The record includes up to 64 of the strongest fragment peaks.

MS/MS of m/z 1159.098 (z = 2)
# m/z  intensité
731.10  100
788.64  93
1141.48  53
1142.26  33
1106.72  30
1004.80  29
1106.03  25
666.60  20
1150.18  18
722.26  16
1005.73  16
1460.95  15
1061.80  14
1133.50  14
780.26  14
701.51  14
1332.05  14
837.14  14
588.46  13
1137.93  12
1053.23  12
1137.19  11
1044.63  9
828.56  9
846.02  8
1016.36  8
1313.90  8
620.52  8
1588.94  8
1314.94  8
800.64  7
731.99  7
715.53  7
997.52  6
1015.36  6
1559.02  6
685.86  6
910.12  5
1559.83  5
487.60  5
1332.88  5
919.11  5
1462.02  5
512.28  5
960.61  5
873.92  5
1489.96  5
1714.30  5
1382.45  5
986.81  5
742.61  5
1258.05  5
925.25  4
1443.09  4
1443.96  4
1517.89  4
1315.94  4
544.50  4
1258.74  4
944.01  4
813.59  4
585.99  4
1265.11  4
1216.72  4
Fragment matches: y4 at 487.60, y5 at 588.46, y6 at 701.51, y7 at 800.64, y9 at 1004.80, y12 at 1332.05, y12 2+ at 666.60, y13 at 1460.95, y13 2+ at 731.10, y14 2+ at 788.64, y15 2+ at 846.02, y16 2+ at 910.12, y17 2+ at 960.61, y19 2+ at 1053.23, b7 at 742.61, b14 at 1517.89, y13-H2O 2+ at 722.26, y14-NH3 at 1559.02, y15-H2O 2+ at 837.14, a15 at 1588.94, p-H2O 2+ at 1150.18, y9 iso1 at 1005.73, y12 iso1 at 1332.88, y13 iso1 at 1462.02, y14-NH3 iso1 at 1559.83
Hits:
* LVGQTQDDEGNRGFVLTLQAR: firm
PTMs: none
Calculated monoisotopic mass: 2316.1822 Da
Explained intensity: 54%
Cleavages seen: 12 of 20
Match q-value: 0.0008
Species: Staphylococcus aureus
Precursor neutral mass: 2316.181 Da

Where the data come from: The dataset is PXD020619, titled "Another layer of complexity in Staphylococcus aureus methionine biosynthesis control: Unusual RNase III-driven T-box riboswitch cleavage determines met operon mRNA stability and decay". The sample analysed here came from Staphylococcus aureus subsp. aureus str. Newman. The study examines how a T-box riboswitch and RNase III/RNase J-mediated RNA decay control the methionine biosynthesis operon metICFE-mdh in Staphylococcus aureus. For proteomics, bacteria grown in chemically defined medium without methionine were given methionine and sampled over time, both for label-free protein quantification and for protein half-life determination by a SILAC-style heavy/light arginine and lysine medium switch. The proteins were cleaved with trypsin. The fragment scans are low resolution (about ±0.5 m/z).